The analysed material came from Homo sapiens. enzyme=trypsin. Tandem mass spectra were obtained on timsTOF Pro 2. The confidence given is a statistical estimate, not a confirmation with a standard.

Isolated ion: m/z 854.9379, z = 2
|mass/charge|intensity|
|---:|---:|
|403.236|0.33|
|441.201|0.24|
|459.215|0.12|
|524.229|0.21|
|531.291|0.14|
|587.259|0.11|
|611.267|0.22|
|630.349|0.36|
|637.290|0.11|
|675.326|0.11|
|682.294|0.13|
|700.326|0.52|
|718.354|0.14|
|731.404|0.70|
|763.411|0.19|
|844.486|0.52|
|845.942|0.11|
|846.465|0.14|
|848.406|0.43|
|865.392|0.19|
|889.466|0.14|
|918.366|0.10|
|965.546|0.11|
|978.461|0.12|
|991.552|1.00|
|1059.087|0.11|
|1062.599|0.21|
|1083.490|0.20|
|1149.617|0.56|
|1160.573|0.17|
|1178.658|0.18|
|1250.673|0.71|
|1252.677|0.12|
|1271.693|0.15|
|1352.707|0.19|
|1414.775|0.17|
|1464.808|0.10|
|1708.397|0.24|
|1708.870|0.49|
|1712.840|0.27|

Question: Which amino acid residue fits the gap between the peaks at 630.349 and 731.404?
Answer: The separation is 101.055, consistent with threonine (T) at residue mass 101.048.

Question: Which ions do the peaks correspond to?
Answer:
403.236 → y3
531.291 → y4
630.349 → y5
731.404 → y6
844.486 → y7
991.552 → y8
1062.599 → y9
1149.617 → y10
1250.673 → y11
1464.808 → y13
459.215 → b4
865.392 → b8
978.461 → b9
441.201 → b4-H2O
700.326 → b7-H2O
1160.573 → b11-H2O
845.942 → precursor-H2O^2+
1708.870 → precursor

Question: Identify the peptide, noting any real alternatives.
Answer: DELTTSAFLTVQLDR (99%)

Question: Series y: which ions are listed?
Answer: y3, y4, y5, y6, y7, y8, y9, y10, y11 and y13.

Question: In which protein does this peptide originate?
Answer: Scinderin (SCIN, Q9Y6U3), residues 448 to 462.

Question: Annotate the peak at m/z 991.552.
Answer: Peak m/z 991.552 -> y8: the last 8 residues (FLTVQLDR), charge 1+.

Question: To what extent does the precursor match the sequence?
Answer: A theoretical m/z of 854.9412 puts the error at -3.9 ppm.